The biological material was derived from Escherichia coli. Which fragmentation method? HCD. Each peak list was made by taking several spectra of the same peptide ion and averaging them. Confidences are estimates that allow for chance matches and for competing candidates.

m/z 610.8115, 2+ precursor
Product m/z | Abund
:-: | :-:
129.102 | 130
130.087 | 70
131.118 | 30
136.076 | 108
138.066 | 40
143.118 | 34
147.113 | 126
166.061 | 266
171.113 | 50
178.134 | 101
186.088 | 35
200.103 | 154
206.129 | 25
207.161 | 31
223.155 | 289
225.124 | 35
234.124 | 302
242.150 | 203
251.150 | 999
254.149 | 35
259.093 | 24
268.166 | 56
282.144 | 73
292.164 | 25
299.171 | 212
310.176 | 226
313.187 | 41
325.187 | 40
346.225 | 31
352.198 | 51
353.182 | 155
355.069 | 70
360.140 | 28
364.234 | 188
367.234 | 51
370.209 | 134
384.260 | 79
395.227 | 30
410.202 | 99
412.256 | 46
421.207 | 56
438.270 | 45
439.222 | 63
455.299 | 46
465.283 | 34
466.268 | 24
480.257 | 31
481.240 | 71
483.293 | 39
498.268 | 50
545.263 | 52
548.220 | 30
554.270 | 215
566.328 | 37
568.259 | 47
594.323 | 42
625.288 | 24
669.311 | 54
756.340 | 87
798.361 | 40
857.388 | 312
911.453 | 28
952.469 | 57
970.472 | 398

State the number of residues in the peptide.
It has 10 residues.

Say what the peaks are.
147.113 -> y1; 310.176 -> y2; 439.222 -> y3; 568.259 -> y4; 669.311 -> y5; 756.340 -> y6; 857.388 -> y7; 970.472 -> y8; 554.270 -> y9^2+; 251.150 -> b2; 364.234 -> b3; 465.283 -> b4; 911.453 -> b8; 129.102 -> y1-18; 130.087 -> y1-17; 292.164 -> y2-18; 421.207 -> y3-18; 952.469 -> y8-18; 545.263 -> y9-18^2+; 346.225 -> b3-18; 223.155 -> a2; 259.093 -> EE internal; 352.198 -> HLT internal; 360.140 -> TEE internal; 136.076 -> imm Y

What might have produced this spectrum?
LHLTSTEEYK [confident]

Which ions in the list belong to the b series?
b2, b3, b4 and b8.

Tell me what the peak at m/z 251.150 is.
m/z: 251.150 | Ion: b2 | Description: the first 2 residues (LH), charge 1+